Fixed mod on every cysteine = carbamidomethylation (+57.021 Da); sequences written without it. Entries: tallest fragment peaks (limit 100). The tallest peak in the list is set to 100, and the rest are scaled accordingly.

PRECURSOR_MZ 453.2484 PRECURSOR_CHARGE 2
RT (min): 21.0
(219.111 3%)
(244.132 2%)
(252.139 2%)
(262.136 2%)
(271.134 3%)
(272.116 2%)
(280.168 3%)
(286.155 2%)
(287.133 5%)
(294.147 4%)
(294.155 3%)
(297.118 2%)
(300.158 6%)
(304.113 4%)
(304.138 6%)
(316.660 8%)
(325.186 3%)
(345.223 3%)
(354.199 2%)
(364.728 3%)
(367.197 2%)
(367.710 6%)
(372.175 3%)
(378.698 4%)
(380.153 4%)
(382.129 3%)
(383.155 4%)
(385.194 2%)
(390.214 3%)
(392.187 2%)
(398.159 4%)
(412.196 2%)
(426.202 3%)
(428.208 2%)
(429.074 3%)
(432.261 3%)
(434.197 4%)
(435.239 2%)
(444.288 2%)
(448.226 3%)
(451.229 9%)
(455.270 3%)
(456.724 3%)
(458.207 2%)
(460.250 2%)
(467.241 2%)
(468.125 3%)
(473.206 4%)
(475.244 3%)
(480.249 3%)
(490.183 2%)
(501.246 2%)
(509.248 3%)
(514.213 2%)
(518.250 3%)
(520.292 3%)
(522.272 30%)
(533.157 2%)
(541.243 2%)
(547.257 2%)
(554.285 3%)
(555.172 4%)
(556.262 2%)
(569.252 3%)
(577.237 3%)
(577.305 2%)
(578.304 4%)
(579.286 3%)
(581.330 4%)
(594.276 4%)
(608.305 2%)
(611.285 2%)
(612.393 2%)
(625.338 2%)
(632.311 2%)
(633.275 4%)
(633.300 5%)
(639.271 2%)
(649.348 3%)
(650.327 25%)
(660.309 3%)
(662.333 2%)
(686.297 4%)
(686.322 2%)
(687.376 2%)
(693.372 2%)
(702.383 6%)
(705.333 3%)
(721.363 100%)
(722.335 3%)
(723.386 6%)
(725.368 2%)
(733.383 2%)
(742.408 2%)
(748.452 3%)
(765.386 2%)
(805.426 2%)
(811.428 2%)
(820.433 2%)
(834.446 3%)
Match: AIAQAFER
ID confidence: near certain
Alternatives: none
Modifications: none | Formula: C40H64N12O12 | Error: +6.2 ppm | Intensity explained: 44% | Cleavages seen: 5 of 7 | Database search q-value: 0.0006 | Observed mass: 904.482 Da | Order not fixed by the main ion series: F6-R8
Matched peaks: y6 (721.363), y4 (522.272), y5 (650.327), y3 (451.229), y5-H2O++ (316.660), y2-NH3 (287.133), y5-NH3 (633.300), y3-NH3 (434.197), y7 (834.446), int(AF) (219.111), b4-NH3 (367.197), y5-H2O (632.311), y2-H2O (286.155)

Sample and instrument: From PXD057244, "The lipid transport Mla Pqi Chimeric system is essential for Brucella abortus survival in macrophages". In terms of species, the sample is from Brucella abortus. The sample: material: cell lysate; extract: Strep-tag affinity pull-down of MpcA (MagStrep XT beads). The digesting enzyme was trypsin. Measurements were performed with timsTOF Pro as the instrument.